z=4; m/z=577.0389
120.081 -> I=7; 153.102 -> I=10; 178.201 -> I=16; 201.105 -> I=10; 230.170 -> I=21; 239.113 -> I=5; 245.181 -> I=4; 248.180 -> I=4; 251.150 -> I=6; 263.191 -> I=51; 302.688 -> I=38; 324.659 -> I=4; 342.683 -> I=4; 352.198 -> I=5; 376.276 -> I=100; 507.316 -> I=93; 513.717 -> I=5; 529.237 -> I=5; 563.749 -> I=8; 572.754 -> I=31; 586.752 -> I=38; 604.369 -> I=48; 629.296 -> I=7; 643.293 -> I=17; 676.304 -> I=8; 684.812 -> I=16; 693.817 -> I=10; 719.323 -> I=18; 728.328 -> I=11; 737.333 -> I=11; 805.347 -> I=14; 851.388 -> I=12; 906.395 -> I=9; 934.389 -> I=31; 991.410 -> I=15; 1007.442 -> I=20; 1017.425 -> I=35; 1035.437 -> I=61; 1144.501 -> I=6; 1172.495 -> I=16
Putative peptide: GDREAFEETHLTSLDPMK(tmt) - near certain
Mods: a TMT 6/10/11-plex tag on K18
Mass error: +0.3 ppm
Matched intensity: 77%
Backbone bonds with an ion: 12 of 17
From protein: Pyridoxine-5'-phosphate oxidase (Pnpo, Q91XF0)
Residues: 43-60
Matched peaks:
120.081 -> I=7 <F immonium>; 153.102 -> I=10 <?>; 178.201 -> I=16 <?>; 201.105 -> I=10 <?>; 230.170 -> I=21 <intact tag>; 239.113 -> I=5 <internal TH>; 245.181 -> I=4 <?>; 248.180 -> I=4 <?>; 251.150 -> I=6 <internal HL>; 263.191 -> I=51 <?>; 302.688 -> I=38 <y3^2>; 324.659 -> I=4 <?>; 342.683 -> I=4 <?>; 352.198 -> I=5 <internal THL>; 376.276 -> I=100 <y1>; 507.316 -> I=93 <y2>; 513.717 -> I=5 <?>; 529.237 -> I=5 <b5>; 563.749 -> I=8 <?>; 572.754 -> I=31 <?>; 586.752 -> I=38 <b10^2>; 604.369 -> I=48 <y3>; 629.296 -> I=7 <?>; 643.293 -> I=17 <b11^2>; 676.304 -> I=8 <b6>; 684.812 -> I=16 <b12-H2O^2>; 693.817 -> I=10 <b12^2>; 719.323 -> I=18 <?>; 728.328 -> I=11 <b13-H2O^2>; 737.333 -> I=11 <b13^2>; 805.347 -> I=14 <b7>; 851.388 -> I=12 <b15^2>; 906.395 -> I=9 <a8>; 934.389 -> I=31 <b8>; 991.410 -> I=15 <?>; 1007.442 -> I=20 <a9>; 1017.425 -> I=35 <b9-H2O>; 1035.437 -> I=61 <b9>; 1144.501 -> I=6 <a10>; 1172.495 -> I=16 <b10>

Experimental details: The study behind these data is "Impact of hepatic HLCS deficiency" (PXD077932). The sample was prepared from Mus musculus. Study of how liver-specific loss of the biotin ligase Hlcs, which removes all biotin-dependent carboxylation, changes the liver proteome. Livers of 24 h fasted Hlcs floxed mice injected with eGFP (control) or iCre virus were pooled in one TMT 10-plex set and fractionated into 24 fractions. Conditions of this sample: run type: fraction series; material: liver; genotype: Hlcs floxed; time: 24 h fasted; tmt mix: eGFP-injected control and iCre-injected Hlcs liver knockout; fraction: 24. The digestion used trypsin. Setup: Orbitrap Fusion Lumos, HCD.